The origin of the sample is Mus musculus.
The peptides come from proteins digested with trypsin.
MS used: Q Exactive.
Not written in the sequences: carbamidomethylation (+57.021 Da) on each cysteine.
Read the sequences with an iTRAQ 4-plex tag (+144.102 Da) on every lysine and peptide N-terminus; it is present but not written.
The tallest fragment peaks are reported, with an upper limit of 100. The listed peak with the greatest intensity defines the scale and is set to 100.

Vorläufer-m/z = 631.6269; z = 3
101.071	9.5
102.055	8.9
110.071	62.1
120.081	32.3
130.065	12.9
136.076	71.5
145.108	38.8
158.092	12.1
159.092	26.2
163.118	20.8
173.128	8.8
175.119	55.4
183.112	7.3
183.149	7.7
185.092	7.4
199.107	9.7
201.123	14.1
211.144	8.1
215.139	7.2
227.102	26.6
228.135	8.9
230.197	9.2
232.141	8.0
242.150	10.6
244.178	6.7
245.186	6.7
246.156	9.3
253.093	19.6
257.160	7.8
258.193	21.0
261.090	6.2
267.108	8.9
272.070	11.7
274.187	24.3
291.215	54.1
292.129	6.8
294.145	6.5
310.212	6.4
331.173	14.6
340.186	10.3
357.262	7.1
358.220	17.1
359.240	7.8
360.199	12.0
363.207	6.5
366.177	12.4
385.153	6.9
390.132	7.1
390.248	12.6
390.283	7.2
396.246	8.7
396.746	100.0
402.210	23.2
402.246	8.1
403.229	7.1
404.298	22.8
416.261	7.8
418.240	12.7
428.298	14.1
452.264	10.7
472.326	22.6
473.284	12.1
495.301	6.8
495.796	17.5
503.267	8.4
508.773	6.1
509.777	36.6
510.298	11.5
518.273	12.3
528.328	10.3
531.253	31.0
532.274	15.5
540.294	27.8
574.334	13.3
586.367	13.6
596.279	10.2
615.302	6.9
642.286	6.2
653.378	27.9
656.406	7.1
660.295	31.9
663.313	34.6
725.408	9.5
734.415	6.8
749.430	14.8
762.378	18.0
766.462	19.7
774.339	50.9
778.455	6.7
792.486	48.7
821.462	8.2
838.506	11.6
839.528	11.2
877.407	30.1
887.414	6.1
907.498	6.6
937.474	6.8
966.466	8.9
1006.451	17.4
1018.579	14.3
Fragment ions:
102.055 → Imm-E
145.108 → intact tag
158.092 → y_1-NH3
175.119 → y_1
257.160 → y_2-NH3
274.187 → y_2
331.173 → b_2
390.132 → int MEE
402.210 → b_3
403.229 → y_3
531.253 → b_4
532.274 → y_4
642.286 → b_5-H2O
660.295 → b_5
663.313 → y_5
762.378 → y_6
774.339 → b_6
877.407 → y_7
887.414 → b_7
1006.451 → y_8
Peptide: ADAEENLEDVMEEVR
How sure: almost certain
Mods: only the fixed ones; Calculated monoisotopic mass: 1891.8591 Da; Bond coverage: 13 of 14; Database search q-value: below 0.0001; Source protein: G-protein coupled receptor-associated protein LMBRD2 (Lmbrd2, Q8C561); Observed mass: 1891.859 Da; Residues whose order the peaks leave open: A1-D2